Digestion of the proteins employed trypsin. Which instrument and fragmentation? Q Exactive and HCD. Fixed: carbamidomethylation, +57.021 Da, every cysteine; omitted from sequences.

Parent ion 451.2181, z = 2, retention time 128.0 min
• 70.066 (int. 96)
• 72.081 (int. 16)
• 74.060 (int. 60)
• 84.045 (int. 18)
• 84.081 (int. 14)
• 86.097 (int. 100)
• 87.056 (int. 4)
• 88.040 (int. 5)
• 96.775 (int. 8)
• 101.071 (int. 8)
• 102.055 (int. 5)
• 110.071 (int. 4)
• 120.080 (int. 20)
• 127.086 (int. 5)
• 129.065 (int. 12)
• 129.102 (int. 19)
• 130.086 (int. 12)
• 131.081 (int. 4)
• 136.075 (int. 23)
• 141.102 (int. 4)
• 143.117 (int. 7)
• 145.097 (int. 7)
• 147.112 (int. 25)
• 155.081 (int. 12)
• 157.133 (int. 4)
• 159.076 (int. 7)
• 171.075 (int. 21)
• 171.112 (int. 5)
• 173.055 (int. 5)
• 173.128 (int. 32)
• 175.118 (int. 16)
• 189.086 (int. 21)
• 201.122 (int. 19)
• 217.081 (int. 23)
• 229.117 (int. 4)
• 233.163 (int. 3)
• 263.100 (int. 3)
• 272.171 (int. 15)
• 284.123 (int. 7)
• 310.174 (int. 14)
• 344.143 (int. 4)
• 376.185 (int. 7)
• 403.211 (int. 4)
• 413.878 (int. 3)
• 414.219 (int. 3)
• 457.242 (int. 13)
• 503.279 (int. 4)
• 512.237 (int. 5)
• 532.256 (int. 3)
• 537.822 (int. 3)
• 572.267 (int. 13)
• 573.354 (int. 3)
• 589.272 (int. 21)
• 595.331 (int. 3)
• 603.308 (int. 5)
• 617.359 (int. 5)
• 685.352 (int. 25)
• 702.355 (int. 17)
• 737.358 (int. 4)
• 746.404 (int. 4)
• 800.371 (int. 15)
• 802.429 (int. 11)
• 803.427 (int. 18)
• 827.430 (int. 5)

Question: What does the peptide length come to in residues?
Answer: It contains 7 residues.

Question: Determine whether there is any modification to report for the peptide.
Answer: No, none to report.

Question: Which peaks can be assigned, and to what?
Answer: y1 +K 147.112 | y2 +Y 310.174 | y3 +F 457.242 | y4 +D 572.267 | y5 +L 685.352 | y6 +D 800.371 | b2 +TD 217.081 | y1-H2O 129.102 | y1-NH3 130.086 | a1 74.060 | a2 189.086 | internal DL-CO 201.122 | internal DL 229.117 | internal DF 263.100 | internal DLD 344.143 | internal LDF 376.185 | imm K-NH3 84.081 | imm L/I 86.097 | imm D 88.040 | imm F 120.080 | imm Y 136.075

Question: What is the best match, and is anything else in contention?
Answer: TDLDFYK
Match probability: 0.99

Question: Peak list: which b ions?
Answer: b2.

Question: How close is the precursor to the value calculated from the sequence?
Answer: The calculated value is m/z 451.2187, and the resulting error is -1.4 ppm.

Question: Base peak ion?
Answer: The peak at m/z 86.097 is imm L/I: the immonium ion of leucine or isoleucine.

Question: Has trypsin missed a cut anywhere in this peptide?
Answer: No, none.